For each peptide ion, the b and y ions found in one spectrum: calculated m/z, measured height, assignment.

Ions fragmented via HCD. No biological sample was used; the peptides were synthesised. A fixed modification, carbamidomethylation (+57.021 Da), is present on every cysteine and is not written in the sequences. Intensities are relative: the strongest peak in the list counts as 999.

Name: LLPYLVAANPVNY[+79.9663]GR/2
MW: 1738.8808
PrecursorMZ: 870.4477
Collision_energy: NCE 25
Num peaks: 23
227.18 30 b2
232.14 10 y2
324.23 10 b3
475.17 20 y3
487.29 70 b4
589.21 30 y4
600.38 90 b5
627.31 10 y11++
688.28 10 y5
699.44 110 b6
757.36 999 y13++
770.48 60 b7
785.33 390 y6
813.91 40 y14++
841.52 50 b8
899.38 270 y7
955.56 40 b9
970.41 300 y8
1041.45 460 y9
1140.52 280 y10
1253.60 110 y11
1416.67 20 y12
1513.72 60 y13

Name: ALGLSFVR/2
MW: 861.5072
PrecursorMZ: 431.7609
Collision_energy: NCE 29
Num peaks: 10
175.12 40 y1
185.13 170 b2
242.15 110 b3
274.19 10 y2
396.24 10 y7++
421.26 50 y3
508.29 270 y4
621.37 80 y5
678.39 999 y6
791.48 20 y7

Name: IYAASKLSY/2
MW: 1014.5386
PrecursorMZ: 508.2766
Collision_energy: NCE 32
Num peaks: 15
182.08 140 y1
269.11 70 y2
277.15 639 b2
348.19 150 b3
382.20 20 y3
419.23 20 b4
506.26 20 b5
510.29 210 y4
597.32 320 y5
634.36 270 b6
668.36 440 y6
739.40 999 y7
747.44 20 b7
834.47 20 b8
902.46 360 y8

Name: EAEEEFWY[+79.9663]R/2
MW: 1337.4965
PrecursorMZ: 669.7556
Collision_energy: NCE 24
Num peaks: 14
175.12 190 y1
201.09 180 b2
330.13 160 b3
418.15 480 y2
459.17 100 b4
505.19 100 y6++
569.72 110 y7++
588.21 110 b5
604.23 959 y3
605.23 200 y8++
751.30 999 y4
880.34 470 y5
1009.38 340 y6
1138.42 200 y7

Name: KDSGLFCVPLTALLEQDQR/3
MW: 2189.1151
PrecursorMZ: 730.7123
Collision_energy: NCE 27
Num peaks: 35
175.12 90 y1
244.13 10 b2
303.18 330 y2
338.16 20 y5++
394.70 80 y6++
404.69 70 b7++
418.20 150 y3
451.24 70 y7++
454.22 40 b8++
486.76 40 y8++
501.27 100 b5
502.75 130 b9++
537.28 40 y9++
546.26 410 y4
559.29 50 b10++
609.81 150 b11++
642.35 270 y11++
645.33 250 b12++
648.34 120 b6
675.31 999 y5
691.89 20 y12++
701.87 120 b13++
758.42 30 b14++
788.39 839 y6
808.37 170 b7
901.47 350 y7
907.43 589 b8
972.51 200 y8
1073.56 240 y9
1117.57 80 b10
1186.64 30 y10
1218.62 30 b11
1283.70 100 y11
1289.66 130 b12
1402.74 40 b13

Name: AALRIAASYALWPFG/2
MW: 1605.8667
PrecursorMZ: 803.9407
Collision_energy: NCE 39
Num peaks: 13
223.11 480 y2
256.17 20 b3
320.16 999 y3
412.27 100 b4
506.24 80 y4
596.39 40 b6
644.36 60 b12++
667.42 30 b7
754.46 130 b8
917.52 170 b9
988.56 500 b10
1101.64 539 b11
1287.72 180 b12

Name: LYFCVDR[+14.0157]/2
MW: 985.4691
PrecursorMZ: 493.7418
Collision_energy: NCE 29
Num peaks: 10
189.13 140 y1
277.15 190 b2
304.16 50 y2
355.67 130 y5++
403.23 120 y3
424.22 20 b3
437.20 20 y6++
563.26 340 y4
710.33 999 y5
873.39 210 y6

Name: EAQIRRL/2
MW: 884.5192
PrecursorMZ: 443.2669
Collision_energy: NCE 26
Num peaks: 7
201.09 80 b2
288.20 130 y2
329.15 80 b3
343.23 70 y5++
377.72 539 b6++
378.75 999 y6++
598.33 100 b5

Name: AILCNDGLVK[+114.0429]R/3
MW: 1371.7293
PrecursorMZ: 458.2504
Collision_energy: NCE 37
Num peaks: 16
175.12 519 y1
185.13 390 b2
258.67 40 y3++
298.21 60 b3
401.23 40 y6++
417.26 669 y2
458.24 20 b4
516.33 999 y3
538.27 30 y8++
572.29 20 b5
629.41 300 y4
686.43 859 y5
687.31 10 b6
801.46 430 y6
915.50 659 y7
1075.53 140 y8

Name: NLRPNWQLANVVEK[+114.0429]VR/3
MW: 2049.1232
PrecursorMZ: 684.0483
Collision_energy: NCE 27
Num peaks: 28
175.12 110 y1
228.13 80 b2
274.19 50 y2
372.72 50 y5++
384.24 140 b3
391.21 100 b6++
455.24 390 b7++
479.28 60 y7++
511.78 360 b8++
516.33 120 y3
547.30 270 b9++
595.33 110 b5
604.32 170 b10++
645.37 500 y4
653.85 410 b11++
744.44 999 y5
781.41 170 b6
843.50 210 y6
909.47 460 b7
912.01 50 y14++
957.55 529 y7
968.55 40 y15++
1022.55 160 b8
1028.58 300 y8
1093.59 160 b9
1141.67 140 y9
1207.63 140 b10
1306.70 50 b11